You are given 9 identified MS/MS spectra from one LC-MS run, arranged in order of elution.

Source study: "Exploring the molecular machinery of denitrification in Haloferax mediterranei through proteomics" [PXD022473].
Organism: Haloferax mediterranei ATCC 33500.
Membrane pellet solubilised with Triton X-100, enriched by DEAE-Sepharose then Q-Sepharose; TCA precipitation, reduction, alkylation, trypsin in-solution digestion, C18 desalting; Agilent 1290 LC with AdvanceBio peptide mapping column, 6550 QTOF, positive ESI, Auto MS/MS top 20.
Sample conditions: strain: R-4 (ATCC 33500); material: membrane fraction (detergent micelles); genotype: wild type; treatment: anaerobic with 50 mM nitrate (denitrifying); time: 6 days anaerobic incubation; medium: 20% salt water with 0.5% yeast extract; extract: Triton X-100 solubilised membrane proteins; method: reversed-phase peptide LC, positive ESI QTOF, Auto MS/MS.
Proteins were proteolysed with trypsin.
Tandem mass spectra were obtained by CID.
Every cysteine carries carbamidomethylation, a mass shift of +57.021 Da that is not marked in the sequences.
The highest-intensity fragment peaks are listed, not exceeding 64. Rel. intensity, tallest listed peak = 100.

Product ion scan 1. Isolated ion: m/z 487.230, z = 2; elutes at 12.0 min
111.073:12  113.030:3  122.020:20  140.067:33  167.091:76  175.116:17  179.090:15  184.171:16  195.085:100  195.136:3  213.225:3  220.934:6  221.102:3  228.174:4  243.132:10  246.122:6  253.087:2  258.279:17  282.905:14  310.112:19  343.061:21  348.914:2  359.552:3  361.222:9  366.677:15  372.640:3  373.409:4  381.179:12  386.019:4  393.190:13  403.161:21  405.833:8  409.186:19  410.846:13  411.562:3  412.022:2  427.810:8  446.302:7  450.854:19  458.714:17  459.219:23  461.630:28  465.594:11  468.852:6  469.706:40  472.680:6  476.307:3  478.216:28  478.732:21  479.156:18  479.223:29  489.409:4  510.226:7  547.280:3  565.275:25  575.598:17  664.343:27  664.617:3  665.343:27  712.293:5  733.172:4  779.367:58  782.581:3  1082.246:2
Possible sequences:
  GHDVTAMSR | 0.99
Backbone bonds with an ion: 8 of 8 | Stretches of unproven order: none
Fragment annotation: y1 (175.116), y3 (393.190), y5 (565.275), y6 (664.343), y7 (779.367), y8++ (458.714), b2 (195.085), b3 (310.112), b4 (409.186), b5 (510.226), b7 (712.293), y7-H2O++ (381.179), a2 (167.091), precursor-H2O++ (478.216)

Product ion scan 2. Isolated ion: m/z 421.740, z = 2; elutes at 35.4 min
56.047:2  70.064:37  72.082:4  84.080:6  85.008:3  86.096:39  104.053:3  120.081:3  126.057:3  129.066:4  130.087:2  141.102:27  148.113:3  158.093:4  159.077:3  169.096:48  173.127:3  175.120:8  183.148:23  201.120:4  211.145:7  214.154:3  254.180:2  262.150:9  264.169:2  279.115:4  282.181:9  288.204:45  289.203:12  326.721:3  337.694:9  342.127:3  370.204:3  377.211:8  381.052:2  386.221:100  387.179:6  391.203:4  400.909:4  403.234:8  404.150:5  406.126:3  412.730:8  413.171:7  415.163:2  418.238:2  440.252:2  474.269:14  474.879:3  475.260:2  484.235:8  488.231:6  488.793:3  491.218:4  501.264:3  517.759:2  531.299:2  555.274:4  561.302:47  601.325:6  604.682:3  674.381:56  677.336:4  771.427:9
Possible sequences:
  APLSADLR | 0.99
Backbone bonds with an ion: 7 of 7 | Stretches of unproven order: none
Fragment annotation: y1 (175.120), y2 (288.204), y3 (403.234), y4 (474.269), y5 (561.302), y6 (674.381), y6++ (337.694), y7 (771.427), y7++ (386.221), b2 (169.096), b3 (282.181), b5 (440.252), b6 (555.274), y1-NH3 (158.093), y7-H2O++ (377.211), b3-H2O (264.169), a2 (141.102), precursor-H2O++ (412.730), int(SA) (159.077), int(PL-CO) (183.148), int(PL) (211.145), immonium P (70.064), immonium L/I (86.096)

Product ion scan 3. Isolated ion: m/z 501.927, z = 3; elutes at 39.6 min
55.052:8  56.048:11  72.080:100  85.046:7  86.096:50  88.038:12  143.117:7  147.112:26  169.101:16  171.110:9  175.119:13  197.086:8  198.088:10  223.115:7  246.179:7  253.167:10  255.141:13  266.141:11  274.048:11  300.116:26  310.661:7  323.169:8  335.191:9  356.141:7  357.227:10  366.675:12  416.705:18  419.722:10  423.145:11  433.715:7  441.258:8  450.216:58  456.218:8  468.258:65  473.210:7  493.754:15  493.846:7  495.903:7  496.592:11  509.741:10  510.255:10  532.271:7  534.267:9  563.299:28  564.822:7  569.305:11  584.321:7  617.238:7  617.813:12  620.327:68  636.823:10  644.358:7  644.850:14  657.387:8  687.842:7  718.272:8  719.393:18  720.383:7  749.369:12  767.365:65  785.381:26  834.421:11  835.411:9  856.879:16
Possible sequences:
  ESLRPSDVGLDSTK | 0.99
Backbone bonds with an ion: 8 of 13 | Stretches of unproven order: E1-S2, L3-S6, S12-T13
Fragment annotation: y1 (147.112), y3 (335.191), y4 (450.216), y5 (563.299), y6 (620.327), y6++ (310.661), y7 (719.393), y8 (834.421), y12++ (644.358), b7 (785.381), b4-H2O (468.258), b7-H2O (767.365), b8-H2O++ (433.715), int(PSD) (300.116), int(RPSD) (456.218), immonium V (72.080), immonium L/I (86.096), immonium D (88.038)

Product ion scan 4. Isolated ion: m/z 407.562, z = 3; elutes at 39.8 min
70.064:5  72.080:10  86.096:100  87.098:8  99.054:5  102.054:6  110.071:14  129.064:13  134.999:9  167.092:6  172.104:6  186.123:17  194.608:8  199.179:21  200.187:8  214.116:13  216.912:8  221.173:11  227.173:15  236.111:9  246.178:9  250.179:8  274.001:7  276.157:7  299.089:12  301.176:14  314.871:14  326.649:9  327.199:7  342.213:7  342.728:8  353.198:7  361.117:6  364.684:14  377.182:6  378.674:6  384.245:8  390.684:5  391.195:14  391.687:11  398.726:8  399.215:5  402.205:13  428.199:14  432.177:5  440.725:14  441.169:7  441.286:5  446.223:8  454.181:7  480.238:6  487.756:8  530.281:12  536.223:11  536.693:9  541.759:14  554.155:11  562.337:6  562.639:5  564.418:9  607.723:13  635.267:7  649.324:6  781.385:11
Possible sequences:
  LLNVPDEGHVK | 0.85
Backbone bonds with an ion: 4 of 10 | Stretches of unproven order: P5-H9, V10-K11
Fragment annotation: y2 (246.178), y7 (781.385), y7++ (391.195), y8++ (440.725), b2 (227.173), a2 (199.179), int(LNV) (327.199), immonium P (70.064), immonium V (72.080), immonium L/I (86.096), immonium E (102.054), immonium H (110.071), immonium L/I 13C (87.098)

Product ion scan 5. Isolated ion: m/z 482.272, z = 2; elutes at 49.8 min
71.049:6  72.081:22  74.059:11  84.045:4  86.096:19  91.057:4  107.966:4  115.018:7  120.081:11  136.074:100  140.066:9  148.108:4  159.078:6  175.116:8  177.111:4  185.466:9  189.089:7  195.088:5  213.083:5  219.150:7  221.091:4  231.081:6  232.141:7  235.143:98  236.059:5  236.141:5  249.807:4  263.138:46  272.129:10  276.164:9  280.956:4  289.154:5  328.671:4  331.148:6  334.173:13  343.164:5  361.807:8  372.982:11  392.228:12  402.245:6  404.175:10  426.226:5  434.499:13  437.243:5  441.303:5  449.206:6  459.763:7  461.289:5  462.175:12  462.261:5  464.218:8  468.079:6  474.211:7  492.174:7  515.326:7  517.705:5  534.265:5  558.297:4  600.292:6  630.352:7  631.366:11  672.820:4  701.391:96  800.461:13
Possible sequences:
  YVADLLNR | 0.90
Backbone bonds with an ion: 6 of 7 | Stretches of unproven order: L6-N7
Fragment annotation: y1 (175.116), y3 (402.245), y4 (515.326), y5 (630.352), y6 (701.391), y7 (800.461), b2 (263.138), b3 (334.173), b4 (449.206), a2 (235.143), immonium V (72.081), immonium L/I (86.096), immonium Y (136.074)

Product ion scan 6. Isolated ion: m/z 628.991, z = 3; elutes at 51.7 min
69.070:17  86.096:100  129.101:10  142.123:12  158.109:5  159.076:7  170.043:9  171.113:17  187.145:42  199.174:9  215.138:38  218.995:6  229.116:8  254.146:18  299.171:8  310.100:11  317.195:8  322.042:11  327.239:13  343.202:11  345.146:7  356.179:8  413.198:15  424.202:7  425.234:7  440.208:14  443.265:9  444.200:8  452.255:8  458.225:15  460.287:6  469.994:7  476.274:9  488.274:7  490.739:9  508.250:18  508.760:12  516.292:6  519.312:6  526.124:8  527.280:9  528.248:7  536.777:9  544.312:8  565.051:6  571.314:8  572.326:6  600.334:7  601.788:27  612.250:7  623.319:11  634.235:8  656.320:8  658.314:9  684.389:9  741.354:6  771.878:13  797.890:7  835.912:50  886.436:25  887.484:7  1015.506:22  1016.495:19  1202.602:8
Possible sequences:
  ITGADIIGEPDDVENAKK | 0.90
Backbone bonds with an ion: 8 of 17 | Stretches of unproven order: G3-A4, G8-E9, P10-E14, N15-K18
Fragment annotation: y4 (460.287), y9 (1015.506), y9++ (508.250), y14++ (771.878), y16++ (835.912), y17++ (886.436), b2 (215.138), b4 (343.202), b5 (458.225), b6 (571.314), b7 (684.389), y1-H2O (129.101), y4-NH3 (443.265), b3-H2O (254.146), b5-H2O (440.208), a2 (187.145), precursor-NH3+++ (623.319), int(TG) (159.076), int(IG) (171.113), int(DI) (229.116), immonium L/I (86.096)

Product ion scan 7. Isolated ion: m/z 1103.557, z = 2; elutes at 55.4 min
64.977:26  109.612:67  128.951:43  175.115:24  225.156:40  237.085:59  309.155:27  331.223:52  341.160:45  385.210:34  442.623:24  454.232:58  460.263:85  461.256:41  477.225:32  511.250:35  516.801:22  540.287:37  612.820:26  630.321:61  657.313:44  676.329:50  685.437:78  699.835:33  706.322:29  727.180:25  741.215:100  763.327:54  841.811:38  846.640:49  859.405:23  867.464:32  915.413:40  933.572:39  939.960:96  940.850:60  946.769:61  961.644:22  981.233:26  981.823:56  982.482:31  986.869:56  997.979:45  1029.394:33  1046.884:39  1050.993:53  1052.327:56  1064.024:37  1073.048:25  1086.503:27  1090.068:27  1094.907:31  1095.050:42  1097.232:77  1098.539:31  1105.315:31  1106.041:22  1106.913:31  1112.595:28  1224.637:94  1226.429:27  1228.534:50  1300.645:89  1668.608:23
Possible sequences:
  VLDGSGQPIDGGPEIVPDERR | 0.90
Backbone bonds with an ion: 7 of 20 | Stretches of unproven order: V1-D3, S5-Q7, P8-I9, G11-D18
Fragment annotation: y2 (331.223), y3 (460.263), y11 (1224.637), y11++ (612.820), y18++ (939.960), b4 (385.210), b7 (657.313), b9 (867.464), b10 (982.482), b5-H2O (454.232), b6-H2O (511.250), precursor-NH3++ (1095.050)

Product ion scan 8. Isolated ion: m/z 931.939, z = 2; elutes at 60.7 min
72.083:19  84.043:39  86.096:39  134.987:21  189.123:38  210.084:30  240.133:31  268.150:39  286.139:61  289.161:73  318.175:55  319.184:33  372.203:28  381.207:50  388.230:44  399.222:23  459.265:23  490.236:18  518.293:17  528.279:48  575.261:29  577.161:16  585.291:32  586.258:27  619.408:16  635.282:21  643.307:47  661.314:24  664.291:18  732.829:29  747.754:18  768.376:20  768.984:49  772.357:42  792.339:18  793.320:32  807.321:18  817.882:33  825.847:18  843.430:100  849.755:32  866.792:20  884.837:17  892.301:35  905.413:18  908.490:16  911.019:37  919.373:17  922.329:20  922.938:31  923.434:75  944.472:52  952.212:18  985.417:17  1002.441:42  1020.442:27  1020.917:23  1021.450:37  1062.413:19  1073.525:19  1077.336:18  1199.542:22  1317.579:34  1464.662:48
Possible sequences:
  EVGLFDEETPTGEAVNR | 0.99
Backbone bonds with an ion: 11 of 16 | Stretches of unproven order: E1-V2, P10-E13, N16-R17
Fragment annotation: y2 (289.161), y3 (388.230), y4 (459.265), y8 (843.430), y9 (944.472), y10 (1073.525), y12 (1317.579), y13 (1464.662), y13++ (732.829), y15++ (817.882), b3 (286.139), b4 (399.222), b6 (661.314), b9 (1020.442), b4-H2O (381.207), b5-H2O (528.279), b6-H2O (643.307), b7-H2O (772.357), b9-H2O (1002.441), precursor-H2O++ (922.938), precursor-NH3++ (923.434), immonium V (72.083), immonium E-H2O (84.043), immonium L/I (86.096)

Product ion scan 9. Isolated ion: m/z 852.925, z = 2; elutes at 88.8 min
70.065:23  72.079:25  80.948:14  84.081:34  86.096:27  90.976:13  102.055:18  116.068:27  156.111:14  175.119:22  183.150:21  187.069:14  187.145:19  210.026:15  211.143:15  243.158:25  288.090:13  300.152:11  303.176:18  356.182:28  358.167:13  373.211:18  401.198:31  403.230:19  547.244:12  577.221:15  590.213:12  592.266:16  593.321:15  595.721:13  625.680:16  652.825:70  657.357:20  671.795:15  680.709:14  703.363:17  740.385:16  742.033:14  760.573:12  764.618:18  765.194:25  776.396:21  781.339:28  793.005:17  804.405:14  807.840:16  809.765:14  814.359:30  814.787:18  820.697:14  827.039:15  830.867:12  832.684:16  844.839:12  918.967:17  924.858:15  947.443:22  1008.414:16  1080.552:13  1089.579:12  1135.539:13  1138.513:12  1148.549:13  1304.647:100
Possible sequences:
  GELTPLFGSLDEVDGR | 0.90
Backbone bonds with an ion: 5 of 15 | Stretches of unproven order: G1-E2, P5-F7, G8-G15
Fragment annotation: y1 (175.119), y9 (947.443), y12 (1304.647), y12++ (652.825), y13++ (703.363), b2 (187.069), b3 (300.152), b4 (401.198), b6-H2O (593.321), b7-H2O (740.385), immonium P (70.065), immonium V (72.079), immonium L/I (86.096), immonium E (102.055)